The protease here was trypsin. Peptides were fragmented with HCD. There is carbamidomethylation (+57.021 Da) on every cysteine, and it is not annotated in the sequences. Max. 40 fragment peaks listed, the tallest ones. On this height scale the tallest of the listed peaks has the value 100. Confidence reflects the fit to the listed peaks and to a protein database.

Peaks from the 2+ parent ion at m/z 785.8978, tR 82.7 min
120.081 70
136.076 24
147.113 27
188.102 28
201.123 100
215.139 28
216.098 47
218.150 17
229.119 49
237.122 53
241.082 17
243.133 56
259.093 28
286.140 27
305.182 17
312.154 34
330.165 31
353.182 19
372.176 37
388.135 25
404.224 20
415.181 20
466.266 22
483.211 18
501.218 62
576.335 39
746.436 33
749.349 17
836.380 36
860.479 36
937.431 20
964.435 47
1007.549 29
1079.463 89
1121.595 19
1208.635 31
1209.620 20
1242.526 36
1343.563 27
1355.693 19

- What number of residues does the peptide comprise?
  Peptide length = 15 residues.

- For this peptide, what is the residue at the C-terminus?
  Lysine, written K.

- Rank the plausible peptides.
  NTFSNFNGIGTTVAK
Est. probability: 99%

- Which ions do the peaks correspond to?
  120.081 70 immonium F
136.076 24 ?
147.113 27 y1
188.102 28 a2
201.123 100 y2-NH3
215.139 28 ?
216.098 47 b2
218.150 17 y2
229.119 49 ?
237.122 53 ?
241.082 17 ?
243.133 56 ?
259.093 28 ?
286.140 27 ?
305.182 17 ?
312.154 34 ?
330.165 31 ?
353.182 19 ?
372.176 37 ?
388.135 25 ?
404.224 20 ?
415.181 20 ?
466.266 22 ?
483.211 18 ?
501.218 62 ?
576.335 39 y6
746.436 33 y8
749.349 17 ?
836.380 36 ?
860.479 36 y9
937.431 20 ?
964.435 47 ?
1007.549 29 y10
1079.463 89 ?
1121.595 19 y11
1208.635 31 y12
1209.620 20 ?
1242.526 36 ?
1343.563 27 ?
1355.693 19 y13

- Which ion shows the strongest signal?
  Identity of m/z 201.123: y2-NH3 - the last 2 residues (AK), charge 1+ after loss of ammonia.

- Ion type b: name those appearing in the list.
  b2.

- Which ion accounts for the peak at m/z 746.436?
  You are looking at y8 at m/z 746.436, which corresponds to the last 8 residues (GIGTTVAK), charge 1+.

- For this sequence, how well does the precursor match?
  Computed m/z 785.8966, giving +1.5 ppm error.